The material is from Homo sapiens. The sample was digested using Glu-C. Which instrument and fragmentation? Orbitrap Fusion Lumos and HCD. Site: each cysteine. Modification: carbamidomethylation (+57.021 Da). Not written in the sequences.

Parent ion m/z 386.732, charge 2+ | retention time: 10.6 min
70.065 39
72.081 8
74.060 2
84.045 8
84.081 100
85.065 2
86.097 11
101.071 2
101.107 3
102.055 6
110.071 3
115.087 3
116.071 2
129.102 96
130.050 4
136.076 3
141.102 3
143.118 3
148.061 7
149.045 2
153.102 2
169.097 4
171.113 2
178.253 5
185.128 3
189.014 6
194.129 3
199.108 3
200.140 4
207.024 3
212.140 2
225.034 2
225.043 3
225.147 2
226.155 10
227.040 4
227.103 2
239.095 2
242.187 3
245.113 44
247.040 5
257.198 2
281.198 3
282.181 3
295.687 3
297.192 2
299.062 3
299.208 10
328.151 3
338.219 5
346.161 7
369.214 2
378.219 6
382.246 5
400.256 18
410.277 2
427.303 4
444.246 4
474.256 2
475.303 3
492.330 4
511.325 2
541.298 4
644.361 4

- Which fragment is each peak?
  immonium K-NH3 at 84.081 | y2 at 245.113 | immonium P at 70.065 | int(GIKT) at 400.256 | immonium L/I at 86.097 | b3 at 299.208 | immonium E-H2O at 84.045 | y1 at 148.061 | y3 at 346.161 | immonium E at 102.055 | prec-NH3++ at 378.219 | y6 at 644.361 | b2-NH3 at 169.097 | y1-H2O at 130.050 | b4 at 427.303 | a1 at 101.107 | b3-H2O at 281.198 | b3-NH3 at 282.181 | y3-H2O at 328.151 | y2-H2O at 227.103 | b4-NH3 at 410.277 | y4 at 474.256 | b5-NH3 at 511.325 | immonium T at 74.060

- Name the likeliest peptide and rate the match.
  KGIKTPE
Conf.: 99%